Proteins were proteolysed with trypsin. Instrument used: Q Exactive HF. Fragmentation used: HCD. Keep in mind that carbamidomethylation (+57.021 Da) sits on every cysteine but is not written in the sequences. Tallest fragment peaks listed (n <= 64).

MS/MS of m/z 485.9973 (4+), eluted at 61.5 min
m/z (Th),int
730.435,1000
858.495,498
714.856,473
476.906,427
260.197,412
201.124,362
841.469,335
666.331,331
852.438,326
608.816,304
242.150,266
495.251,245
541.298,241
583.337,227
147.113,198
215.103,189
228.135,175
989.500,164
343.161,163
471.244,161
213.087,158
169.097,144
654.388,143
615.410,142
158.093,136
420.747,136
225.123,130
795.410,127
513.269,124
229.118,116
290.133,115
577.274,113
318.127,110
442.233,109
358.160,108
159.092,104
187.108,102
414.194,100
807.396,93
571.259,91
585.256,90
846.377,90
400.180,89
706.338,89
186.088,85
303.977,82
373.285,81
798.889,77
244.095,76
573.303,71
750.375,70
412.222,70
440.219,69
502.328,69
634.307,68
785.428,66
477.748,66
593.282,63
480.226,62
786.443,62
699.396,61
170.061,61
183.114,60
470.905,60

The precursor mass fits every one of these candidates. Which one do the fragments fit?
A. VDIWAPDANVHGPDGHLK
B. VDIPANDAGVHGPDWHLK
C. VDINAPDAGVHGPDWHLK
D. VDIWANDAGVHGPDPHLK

C

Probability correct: 99%
Peaks accounted for:
y1: 147.113
int(NA-28): 158.093
imm. W: 159.092
int(AP): 169.097
int(NA): 186.088
a2: 187.108
int(DI-28): 201.124
int(PD): 213.087
b2: 215.103
int(IN): 228.135
int(DI): 229.118
int(DAG): 244.095
y2: 260.197
int(DIN): 343.161
b4: 442.233
y13(3+): 476.906
y8(2+): 495.251
b5: 513.269
y10(2+): 573.303
int(PDAGVH): 577.274
y4: 583.337
y11(2+): 608.816
y12(2+): 666.331
y13-17(2+): 706.338
y13(2+): 714.856
y14(2+): 750.375
y6: 795.410
y15-17(2+): 798.889
y15(2+): 807.396
y7: 852.438
y8: 989.500
Likely co-fragmented peptide: IQDIEILK, charge 2, m/z 486.29; its peaks: b2 242.150, y3 373.285, y4 502.328, y5 615.410, y6 730.435, y7 858.495